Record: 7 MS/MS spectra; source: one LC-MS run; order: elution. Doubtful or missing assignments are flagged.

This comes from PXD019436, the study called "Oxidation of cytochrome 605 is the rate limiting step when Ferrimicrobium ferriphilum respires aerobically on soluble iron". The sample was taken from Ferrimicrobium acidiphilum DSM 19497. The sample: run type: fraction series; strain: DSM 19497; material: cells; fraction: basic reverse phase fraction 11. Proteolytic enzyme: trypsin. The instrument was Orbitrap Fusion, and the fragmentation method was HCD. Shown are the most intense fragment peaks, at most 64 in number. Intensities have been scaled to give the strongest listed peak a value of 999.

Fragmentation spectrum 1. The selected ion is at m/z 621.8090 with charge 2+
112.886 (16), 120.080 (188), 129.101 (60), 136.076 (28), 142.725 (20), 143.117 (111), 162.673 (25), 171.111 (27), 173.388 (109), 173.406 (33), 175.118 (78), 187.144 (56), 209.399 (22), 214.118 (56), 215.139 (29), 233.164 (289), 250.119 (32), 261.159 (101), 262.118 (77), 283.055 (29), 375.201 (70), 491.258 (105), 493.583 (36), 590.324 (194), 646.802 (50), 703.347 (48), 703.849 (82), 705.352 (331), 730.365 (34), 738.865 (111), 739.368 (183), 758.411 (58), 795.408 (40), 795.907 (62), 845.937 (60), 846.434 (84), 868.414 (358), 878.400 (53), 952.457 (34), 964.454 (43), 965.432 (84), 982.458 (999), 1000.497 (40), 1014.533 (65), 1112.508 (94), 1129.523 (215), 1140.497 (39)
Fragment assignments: 175.118 (y1), 491.258 (y4), 590.324 (y5), 705.352 (y6), 868.414 (y7), 982.458 (y8), 1129.523 (y9), 261.159 (b2), 375.201 (b3), 964.454 (y8-H2O), 965.432 (y8-NH3), 1112.508 (y9-NH3), 233.164 (a2), 214.118 (VN internal), 262.118 (FN internal), 120.080 (imm(F)), 136.076 (imm(Y))
Shortlist:
#1 IFNYDVNTTR (confidence 99%)
Modifications: none; Formula: C55H83N15O18; Calculated mass: 1241.6041 Da; Intensity explained: 67%

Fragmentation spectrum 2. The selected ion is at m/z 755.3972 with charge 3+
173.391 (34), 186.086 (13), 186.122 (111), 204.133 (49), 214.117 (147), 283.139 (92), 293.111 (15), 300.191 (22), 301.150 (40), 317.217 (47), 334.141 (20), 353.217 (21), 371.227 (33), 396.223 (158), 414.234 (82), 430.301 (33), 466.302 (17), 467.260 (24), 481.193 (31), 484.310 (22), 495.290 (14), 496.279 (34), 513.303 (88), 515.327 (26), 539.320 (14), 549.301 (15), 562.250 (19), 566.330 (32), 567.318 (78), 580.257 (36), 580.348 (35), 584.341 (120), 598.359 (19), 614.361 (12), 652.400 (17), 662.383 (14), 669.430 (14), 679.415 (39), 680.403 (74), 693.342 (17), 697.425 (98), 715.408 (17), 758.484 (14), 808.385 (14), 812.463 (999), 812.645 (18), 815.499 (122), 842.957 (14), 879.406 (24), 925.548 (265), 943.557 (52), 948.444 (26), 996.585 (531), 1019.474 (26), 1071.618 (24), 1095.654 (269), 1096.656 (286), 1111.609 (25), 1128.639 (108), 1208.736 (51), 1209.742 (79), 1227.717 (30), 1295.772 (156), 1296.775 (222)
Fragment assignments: 204.133 (y2), 317.217 (y3), 430.301 (y4), 758.484 (y7), 815.499 (y8), 943.557 (y9), 1071.618 (y10), 1128.639 (y11), 1227.717 (y12), 614.361 (y12++), 842.957 (y17++), 481.193 (b4), 580.257 (b5), 693.342 (b6), 808.385 (b7), 879.406 (b8), 186.122 (y2-H2O), 300.191 (y3-NH3), 371.227 (y7-NH3++), 925.548 (y9-H2O), 1111.609 (y11-NH3), 334.141 (b3-H2O), 562.250 (b5-H2O), 948.444 (b9-H2O), 1019.474 (b10-H2O)
Shortlist:
#1 STYEVIDASAVGQQGSQIILGK (confidence 99%)
Modifications: none; Formula: C98H162N26O35; Calculated mass: 2263.1696 Da; Intensity explained: 23%
Probably mixed in: NVSLVALPAEAGIVR [z=2] - 214.117 (b2), 301.150 (b3), 414.234 (b4), 513.303 (b5), 515.327 (y5), 584.341 (b6), 697.425 (b7), 715.408 (y7), 812.463 (y8), 996.585 (y10), 1095.654 (y11), 1208.736 (y12), 1295.772 (y13)

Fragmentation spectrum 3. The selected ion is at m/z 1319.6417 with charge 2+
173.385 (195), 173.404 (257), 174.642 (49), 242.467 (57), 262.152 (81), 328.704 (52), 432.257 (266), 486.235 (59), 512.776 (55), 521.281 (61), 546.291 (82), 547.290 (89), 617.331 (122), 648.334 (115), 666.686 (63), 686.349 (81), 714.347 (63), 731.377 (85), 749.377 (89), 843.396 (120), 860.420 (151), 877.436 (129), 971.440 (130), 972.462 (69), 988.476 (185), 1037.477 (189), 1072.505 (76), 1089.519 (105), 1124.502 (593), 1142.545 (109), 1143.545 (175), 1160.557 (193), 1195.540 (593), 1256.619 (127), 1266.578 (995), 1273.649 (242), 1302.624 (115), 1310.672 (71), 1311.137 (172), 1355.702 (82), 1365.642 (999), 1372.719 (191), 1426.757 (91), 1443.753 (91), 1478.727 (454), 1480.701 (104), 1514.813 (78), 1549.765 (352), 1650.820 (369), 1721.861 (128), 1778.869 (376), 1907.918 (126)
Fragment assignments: 262.152 (y2), 432.257 (y4), 547.290 (y5), 648.334 (y6), 749.377 (y7), 877.436 (y8), 1037.477 (y9), 1124.502 (y10), 1195.540 (y11), 1266.578 (y12), 1365.642 (y13), 1478.727 (y14), 1549.765 (y15), 1650.820 (y16), 1721.861 (y17), 1778.869 (y18), 1907.918 (y19), 546.291 (b5), 617.331 (b6), 731.377 (b7), 860.420 (b8), 988.476 (b10), 1089.519 (b11), 1160.557 (b12), 1273.649 (b13), 1372.719 (b14), 1443.753 (b15), 1514.813 (b16), 714.347 (b7-NH3), 843.396 (b8-NH3), 971.440 (b10-NH3), 1072.505 (b11-NH3), 1142.545 (b12-H2O), 1143.545 (b12-NH3), 1256.619 (b13-NH3), 1355.702 (b14-NH3), 1311.137 (precursor-NH3++)
Shortlist:
#1 VGFLEANEGATAIVAASC(+57.02)QTTDGLSR (confidence 99%)
Modifications: carbamidomethylation on C18; Formula: C110H180N32O41S; Calculated mass: 2637.2704 Da; Intensity explained: 86%

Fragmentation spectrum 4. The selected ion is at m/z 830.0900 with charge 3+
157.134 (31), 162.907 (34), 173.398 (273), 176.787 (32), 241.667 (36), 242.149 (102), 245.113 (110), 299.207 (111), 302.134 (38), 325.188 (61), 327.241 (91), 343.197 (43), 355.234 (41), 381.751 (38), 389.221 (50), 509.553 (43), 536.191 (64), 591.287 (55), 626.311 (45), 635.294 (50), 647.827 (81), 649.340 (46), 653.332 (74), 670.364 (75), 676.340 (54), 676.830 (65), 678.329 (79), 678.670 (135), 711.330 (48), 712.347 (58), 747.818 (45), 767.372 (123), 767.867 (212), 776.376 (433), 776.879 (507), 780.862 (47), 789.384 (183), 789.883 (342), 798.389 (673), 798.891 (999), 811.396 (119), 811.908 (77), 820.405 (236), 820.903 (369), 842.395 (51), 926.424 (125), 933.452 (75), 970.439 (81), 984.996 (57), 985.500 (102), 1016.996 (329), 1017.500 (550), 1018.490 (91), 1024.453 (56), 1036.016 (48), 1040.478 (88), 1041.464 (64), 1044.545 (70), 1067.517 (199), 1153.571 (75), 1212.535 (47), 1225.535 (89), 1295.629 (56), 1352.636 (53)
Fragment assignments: 635.294 (y5), 1016.996 (y18++), 1067.517 (y19++), 242.149 (b3), 355.234 (b4), 984.996 (y18-CH4SO++), 157.134 (a2), 327.241 (a4), 985.500 (y18-CH4SO++ iso1), 1017.500 (y18++ iso1)
Shortlist:
#1 LAGITPAGVIC(+57.02)EVVTEDKQNM(+15.99)AR (confidence 60%)

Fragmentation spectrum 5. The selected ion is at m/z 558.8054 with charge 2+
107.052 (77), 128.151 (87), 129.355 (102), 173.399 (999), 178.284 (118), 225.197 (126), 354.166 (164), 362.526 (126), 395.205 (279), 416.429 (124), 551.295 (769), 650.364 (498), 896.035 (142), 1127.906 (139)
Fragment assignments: 395.205 (y3), 551.295 (y5), 650.364 (y6), 354.166 (b3)
Shortlist:
#1 (-17.03)-QLEIVGVGYR (confidence 90%)
Modifications: cyclisation to pyroglutamate on the N-terminus; Formula: C51H81N13O15; Calculated mass: 1115.5975 Da; Intensity explained: 46%

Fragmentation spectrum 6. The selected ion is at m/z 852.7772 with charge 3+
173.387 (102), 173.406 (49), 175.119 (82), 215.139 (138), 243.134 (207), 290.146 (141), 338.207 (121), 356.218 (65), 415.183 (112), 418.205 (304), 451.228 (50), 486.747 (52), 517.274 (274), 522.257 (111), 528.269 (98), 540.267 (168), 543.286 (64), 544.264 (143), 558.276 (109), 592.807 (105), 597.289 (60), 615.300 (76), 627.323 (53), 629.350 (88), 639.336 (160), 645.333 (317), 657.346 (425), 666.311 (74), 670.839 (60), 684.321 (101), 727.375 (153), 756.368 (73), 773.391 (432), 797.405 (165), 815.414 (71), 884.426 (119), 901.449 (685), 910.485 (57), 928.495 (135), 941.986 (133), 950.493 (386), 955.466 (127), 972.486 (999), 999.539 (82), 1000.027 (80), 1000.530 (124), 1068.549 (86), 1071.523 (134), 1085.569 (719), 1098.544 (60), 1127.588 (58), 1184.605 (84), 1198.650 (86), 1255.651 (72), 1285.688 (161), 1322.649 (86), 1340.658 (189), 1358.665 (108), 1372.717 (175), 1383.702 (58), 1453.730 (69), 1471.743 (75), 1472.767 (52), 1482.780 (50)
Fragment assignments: 175.119 (y1), 290.146 (y2), 418.205 (y3), 517.274 (y4), 645.333 (y5), 773.391 (y6), 901.449 (y7), 451.228 (y7++), 972.486 (y8), 486.747 (y8++), 1085.569 (y9), 543.286 (y9++), 1198.650 (y10), 1285.688 (y11), 1372.717 (y12), 950.493 (y17++), 1000.027 (y18++), 243.134 (b2), 356.218 (b3), 558.276 (b5), 657.346 (b6), 1071.523 (b10), 1184.605 (b11), 1358.665 (b13), 1471.743 (b14), 627.323 (y5-H2O), 756.368 (y6-NH3), 884.426 (y7-NH3), 955.466 (y8-NH3), 1068.549 (y9-NH3), 941.986 (y17-NH3++), 338.207 (b3-H2O), 540.267 (b5-H2O), 639.336 (b6-H2O), 1340.658 (b13-H2O), 1453.730 (b14-H2O), 215.139 (a2), 629.350 (a6), 415.183 (PTTD internal), 528.269 (PTTDL internal), 615.300 (PTTDLS internal), 1000.530 (y18++ iso1)
Shortlist:
#1 ELLSDVPTTDLSSILAQQQVQDR (confidence 99%)
Modifications: none; Formula: C108H182N30O41; Calculated mass: 2555.3079 Da; Intensity explained: 81%

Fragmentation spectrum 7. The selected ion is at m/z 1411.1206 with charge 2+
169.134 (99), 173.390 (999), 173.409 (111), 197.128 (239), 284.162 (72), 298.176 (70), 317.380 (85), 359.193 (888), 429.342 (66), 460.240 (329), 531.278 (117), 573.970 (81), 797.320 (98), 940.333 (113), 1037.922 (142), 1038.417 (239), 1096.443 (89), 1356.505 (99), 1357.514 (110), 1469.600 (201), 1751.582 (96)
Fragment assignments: 359.193 (y4), 460.240 (y5), 531.278 (y6), 940.333 (b9), 1356.505 (b12), 1469.600 (b13), 169.134 (PV-CO internal), 197.128 (PV internal), 284.162 (PVS internal), 298.176 (TPV internal), 1357.514 (b12 iso1)
Shortlist:
#1 FDTSEMGGDWTEIC(+57.02)AYGTAVVATPVSG (confidence 60%)